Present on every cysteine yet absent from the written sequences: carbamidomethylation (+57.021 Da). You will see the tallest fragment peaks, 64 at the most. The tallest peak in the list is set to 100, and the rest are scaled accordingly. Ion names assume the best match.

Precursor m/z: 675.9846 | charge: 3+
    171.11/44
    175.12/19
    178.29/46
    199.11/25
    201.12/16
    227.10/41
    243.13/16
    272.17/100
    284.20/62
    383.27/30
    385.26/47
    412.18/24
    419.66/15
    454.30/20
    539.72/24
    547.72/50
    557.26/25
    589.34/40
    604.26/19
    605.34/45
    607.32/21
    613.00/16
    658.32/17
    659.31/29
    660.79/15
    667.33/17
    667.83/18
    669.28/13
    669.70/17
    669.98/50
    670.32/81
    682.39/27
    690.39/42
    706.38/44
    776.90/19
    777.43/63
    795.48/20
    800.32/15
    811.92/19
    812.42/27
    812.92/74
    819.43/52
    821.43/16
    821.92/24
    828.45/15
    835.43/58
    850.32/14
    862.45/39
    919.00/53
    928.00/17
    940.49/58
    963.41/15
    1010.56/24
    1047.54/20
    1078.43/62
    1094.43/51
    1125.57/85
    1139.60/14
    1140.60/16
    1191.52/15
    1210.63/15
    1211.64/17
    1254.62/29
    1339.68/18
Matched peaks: b9++ 539.72 | y5 605.34 | b11++ 660.79 | parent-H2O+++ 669.98 | parent-H2O+++ 13C 670.32 | y6 706.38 | y7 835.43 | b7 850.32 | b8 963.41 | b9 1078.43 | b10 1191.52
Peptide matches: {"FMDDHGFLDIETPM[Oxidation]LTK": "strong, 90%"}
Precursor mass error: +4.7 ppm | Intensity explained: 20% | Protein match: Aspartate--tRNA ligase (aspS, Q8XCI7) | Observed mass: 2024.932 Da | Stretches of unproven order: F1-F7, P13-K17

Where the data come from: Sampled organism(s): Escherichia coli. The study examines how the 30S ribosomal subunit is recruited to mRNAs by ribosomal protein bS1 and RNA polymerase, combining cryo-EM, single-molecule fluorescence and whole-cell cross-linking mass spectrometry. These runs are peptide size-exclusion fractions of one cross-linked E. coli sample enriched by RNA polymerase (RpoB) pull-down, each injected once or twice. The sample: fraction: peptide SEC fraction 9. Enzymatic digestion was performed using trypsin. Peptides were fragmented with HCD and the spectra were recorded on Orbitrap Fusion Lumos.